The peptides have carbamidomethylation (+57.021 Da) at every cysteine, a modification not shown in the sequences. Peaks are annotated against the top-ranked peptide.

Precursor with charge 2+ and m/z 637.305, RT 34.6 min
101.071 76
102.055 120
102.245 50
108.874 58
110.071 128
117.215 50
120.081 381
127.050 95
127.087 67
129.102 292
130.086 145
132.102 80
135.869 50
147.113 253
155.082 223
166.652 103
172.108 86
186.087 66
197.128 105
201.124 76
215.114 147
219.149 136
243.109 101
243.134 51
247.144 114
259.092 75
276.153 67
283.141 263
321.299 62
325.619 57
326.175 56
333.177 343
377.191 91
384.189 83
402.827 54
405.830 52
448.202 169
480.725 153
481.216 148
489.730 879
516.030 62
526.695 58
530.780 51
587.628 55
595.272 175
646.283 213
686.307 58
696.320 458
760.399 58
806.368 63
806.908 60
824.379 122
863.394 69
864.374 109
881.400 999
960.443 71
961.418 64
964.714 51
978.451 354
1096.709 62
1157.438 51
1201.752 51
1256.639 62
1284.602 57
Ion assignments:
147.113: y(1) +K
276.153: y(2) +E
333.177: y(3) +G
448.202: y(4) +D
595.272: y(5) +F
696.320: y(6) +T
824.379: y(7) +Q
881.400: y(8) +G
978.451: y(9) +P
489.730: y(9)²⁺
129.102: y(1)-H2O
130.086: y(1)-NH3
806.368: y(7)-H2O
863.394: y(8)-H2O
864.374: y(8)-NH3
960.443: y(9)-H2O
961.418: y(9)-NH3
480.725: y(9)-H2O²⁺
481.216: y(9)-NH3²⁺
197.128: a(2)
127.087: internal PG-CO
155.082: internal PG
186.087: internal GQ
283.141: internal PGQ
384.189: internal PGQT
646.283: internal PGQTFD
101.071: imm(Q)
102.055: imm(E)
120.081: imm(F)
Possible sequences: {"(-17.03)-QLAPGQTFDGEK": "99%"}
Formula: C56H84N14O20
Calculated monoisotopic mass: 1272.5986 Da
Share of listed intensity explained: 72%
Backbone bonds with an ion: 9 of 11
Protein match: Long-chain fatty acid transport protein 5 (SLC27A5, Q9Y2P5)
Measured neutral mass: 1272.595 Da
Order not shown by the fragments: Q1-A3

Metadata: Sample from Homo sapiens. Sample details: clinical group: histologically normal; time: adult; material: liver; extract: basic reversed-phase peptide fractionation; method: basic reversed-phase fractionation, LTQ Orbitrap Velos; fraction: 24. The spectra were recorded with HCD fragmentation.